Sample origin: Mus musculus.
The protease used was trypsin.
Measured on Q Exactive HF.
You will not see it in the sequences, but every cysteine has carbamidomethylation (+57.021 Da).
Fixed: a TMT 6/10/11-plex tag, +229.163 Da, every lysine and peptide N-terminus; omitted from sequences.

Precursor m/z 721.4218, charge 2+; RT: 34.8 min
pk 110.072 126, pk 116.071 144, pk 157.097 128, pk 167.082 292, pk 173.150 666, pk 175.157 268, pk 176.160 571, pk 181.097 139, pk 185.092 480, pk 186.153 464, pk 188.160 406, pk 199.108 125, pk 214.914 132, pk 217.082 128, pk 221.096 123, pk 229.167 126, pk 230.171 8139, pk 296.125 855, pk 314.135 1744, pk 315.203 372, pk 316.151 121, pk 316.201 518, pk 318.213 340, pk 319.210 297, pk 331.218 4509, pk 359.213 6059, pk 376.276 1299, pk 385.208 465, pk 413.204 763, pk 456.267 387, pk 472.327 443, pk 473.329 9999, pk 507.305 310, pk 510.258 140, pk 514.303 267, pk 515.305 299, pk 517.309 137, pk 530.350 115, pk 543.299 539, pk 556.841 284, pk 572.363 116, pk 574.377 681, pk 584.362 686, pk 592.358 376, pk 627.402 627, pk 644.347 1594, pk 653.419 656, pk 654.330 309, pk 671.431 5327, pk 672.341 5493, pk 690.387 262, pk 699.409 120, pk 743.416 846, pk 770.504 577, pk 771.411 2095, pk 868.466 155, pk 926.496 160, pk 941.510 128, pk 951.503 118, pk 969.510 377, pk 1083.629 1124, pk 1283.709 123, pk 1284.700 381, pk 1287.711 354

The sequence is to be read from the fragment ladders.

The precursor is at m/z 721.4218, its charge is 2+, and its neutral mass is 1440.829 Da.

y ladder, starting at 19.018 for water plus a proton, read from the C-terminus:
y1 376.276: +357.258 = K(+229.16)
y2 473.329: +97.053 = P
y3 574.377: +101.048 = T
y4 671.431: +97.054 = P
y5 770.504: +99.073 = V
y? 1083.629: +313.125 = a gap, left open
Delta mass, final y ion to intact peptide (MH+): 358.21 = E with the terminal +229.16

Reading the b ions from the N-terminus, with a proton (1.007) as the start:
b1 359.213: +358.206 = E with the terminal +229.16
b2 456.267: +97.054 = P
b3 543.299: +87.032 = S
b4 672.341: +129.042 = E
b5 771.411: +99.070 = V
b6 868.466: +97.055 = P
b7 969.510: +101.044 = T
MH+ minus water minus the last b ion: 454.32 = a gap consistent with K(+229.16) + P

So the match is EPSEVPTPK, and its mass works out to 1440.823 Da.

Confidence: 99%
Assignments:
y2	473.329
tag ion	230.171
b1	359.213
b4	672.341
y4	671.431
a1	331.218
b5	771.411
PSE internal	314.135
a4	644.347
y1	376.276
y8	1083.629
PSE-H2O internal	296.125
a5	743.416
PSEV internal	413.204
y3	574.377
y4-H2O	653.419
y5	770.504
b3	543.299
PS internal	185.092
b2	456.267
b7	969.510
b4-H2O	654.330
a3	515.305
PS-H2O internal	167.082
b6	868.466
PSEVP internal	510.258
PT-H2O internal	181.097
a7	941.510
PS-CO internal	157.097
SE internal	217.082
PT internal	199.108
SEV internal	316.151
b7-H2O	951.503